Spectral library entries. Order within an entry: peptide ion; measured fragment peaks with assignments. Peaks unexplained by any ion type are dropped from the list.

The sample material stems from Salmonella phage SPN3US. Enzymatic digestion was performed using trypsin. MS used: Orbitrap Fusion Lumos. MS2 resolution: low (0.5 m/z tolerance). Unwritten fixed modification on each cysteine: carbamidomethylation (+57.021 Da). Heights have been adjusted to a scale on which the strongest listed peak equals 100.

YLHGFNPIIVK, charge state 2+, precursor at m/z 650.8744
picco 110.09: 48.6 "imm. H"
picco 120.14: 27.5 "imm. F"
picco 129.10: 35.9 "y1-H2O+"
picco 147.12: 43.7 "y1+"
picco 246.20: 28.7 "y2+"
picco 249.09: 60.4 "a2+"
picco 277.15: 20.1 "b2+"
picco 359.22: 13.0 "y3+"
picco 396.20: 8.8 "b3-H2O+"
picco 414.19: 21.4 "b3+"
picco 415.42: 49.1 "b7++"
picco 471.20: 7.8 "b4+"
picco 513.20: 100.0 "y9++"
picco 569.51: 21.2 "y5+ or y10++"
picco 732.28: 17.3 "b6+"
Probability: 99%

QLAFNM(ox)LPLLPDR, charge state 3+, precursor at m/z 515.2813
picco 120.22: 48.9 "imm. F"
picco 175.18: 57.2 "y1+"
picco 225.12: 11.8 "b2-NH3+"
picco 242.24: 14.2 "b2+"
picco 313.26: 11.1 "b3+"
picco 361.32: 20.1 "b6++"
picco 369.22: 11.5 "y3-H2O+"
picco 370.18: 15.1 "y3-NH3+"
picco 387.19: 39.3 "y3+"
picco 388.24: 11.0 "y3+ isotope"
picco 460.29: 11.6 "b4+"
picco 500.24: 28.5 "y4+"
picco 556.26: 15.4 "b5-H2O+"
picco 574.31: 23.8 "b5+"
picco 575.28: 11.6 "b5+ isotope"
picco 613.38: 16.3 "y5+"
picco 710.38: 100.0 "y6+"
picco 711.35: 48.6 "y6+ isotope"
Probability: 99%

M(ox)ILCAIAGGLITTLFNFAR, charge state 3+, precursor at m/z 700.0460
picco 120.11: 37.4 "imm. F"
picco 175.23: 17.9 "y1+"
picco 243.14: 16.4 "b2-H2O+"
picco 261.19: 12.3 "b2+"
picco 452.18: 13.4 "b9++"
picco 587.28: 17.0 "b5-H2O+"
picco 605.27: 91.5 "b5+"
picco 606.27: 31.6 "b5+ isotope"
picco 654.23: 100.0 "y5+"
picco 666.48: 21.6 "b13++"
picco 694.18: 15.6 "precursor-H2O+++"
picco 767.34: 57.2 "y6+"
picco 768.38: 20.5 "y6+ isotope"
picco 868.39: 61.7 "y7+"
picco 869.43: 38.0 "y7+ isotope"
picco 919.34: 28.0 "y17++"
Probability: 99%

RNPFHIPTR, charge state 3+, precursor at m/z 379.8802
picco 110.10: 92.0 "imm. H"
picco 120.12: 8.1 "imm. F"
picco 175.17: 35.9 "y1+"
picco 187.16: 8.9 "y3++"
picco 259.12: 8.3 "y2-NH3+"
picco 271.20: 39.8 "b2+"
picco 276.21: 5.1 "y2+"
picco 312.58: 25.8 "y5++"
picco 326.74: 18.8 "b5++"
picco 356.25: 16.4 "y3-NH3+"
picco 368.30: 4.8 "b3+"
picco 373.22: 100.0 "y3+"
picco 374.16: 11.8 "y3+ isotope"
picco 486.31: 25.7 "y4+"
picco 515.28: 87.6 "b4+"
picco 516.33: 13.5 "b4+ isotope"
picco 623.34: 10.5 "y5+"
picco 652.29: 35.3 "b5+"
picco 653.26: 7.7 "b5+ isotope"
Probability: 99%